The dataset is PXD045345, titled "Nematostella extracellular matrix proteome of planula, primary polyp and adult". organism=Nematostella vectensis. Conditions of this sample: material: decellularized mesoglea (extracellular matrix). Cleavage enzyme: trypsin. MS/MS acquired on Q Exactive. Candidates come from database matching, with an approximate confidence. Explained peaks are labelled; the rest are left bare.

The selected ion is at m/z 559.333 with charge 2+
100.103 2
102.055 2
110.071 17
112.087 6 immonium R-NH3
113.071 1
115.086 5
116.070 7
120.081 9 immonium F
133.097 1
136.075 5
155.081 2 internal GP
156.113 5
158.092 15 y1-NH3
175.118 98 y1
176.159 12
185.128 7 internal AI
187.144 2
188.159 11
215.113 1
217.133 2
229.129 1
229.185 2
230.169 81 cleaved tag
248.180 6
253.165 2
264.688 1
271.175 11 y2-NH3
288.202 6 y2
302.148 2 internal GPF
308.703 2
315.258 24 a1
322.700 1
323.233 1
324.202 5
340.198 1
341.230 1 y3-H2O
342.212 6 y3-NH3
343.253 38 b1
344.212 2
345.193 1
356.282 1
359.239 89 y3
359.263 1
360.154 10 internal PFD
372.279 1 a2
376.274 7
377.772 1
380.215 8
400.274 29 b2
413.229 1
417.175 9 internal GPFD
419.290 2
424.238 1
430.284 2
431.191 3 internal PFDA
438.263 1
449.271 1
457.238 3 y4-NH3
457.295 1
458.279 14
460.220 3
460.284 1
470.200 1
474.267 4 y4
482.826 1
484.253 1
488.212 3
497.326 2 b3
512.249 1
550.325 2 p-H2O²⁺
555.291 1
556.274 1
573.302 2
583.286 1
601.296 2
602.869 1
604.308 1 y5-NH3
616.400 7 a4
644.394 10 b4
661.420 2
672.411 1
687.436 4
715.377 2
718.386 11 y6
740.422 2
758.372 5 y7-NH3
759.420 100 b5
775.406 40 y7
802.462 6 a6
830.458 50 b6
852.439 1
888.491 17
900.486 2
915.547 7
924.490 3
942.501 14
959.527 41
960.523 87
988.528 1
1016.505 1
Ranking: {"(+229.16)-LGPFDAIR": "99%"}
PTMs: a TMT 6/10/11-plex tag on the N-terminus | Calculated mass: 1116.6494 Da | Matched intensity: 67% | Bond coverage: 7 of 7 | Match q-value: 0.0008 | Neutral mass: 1116.651 Da | Residues the ladder does not order: none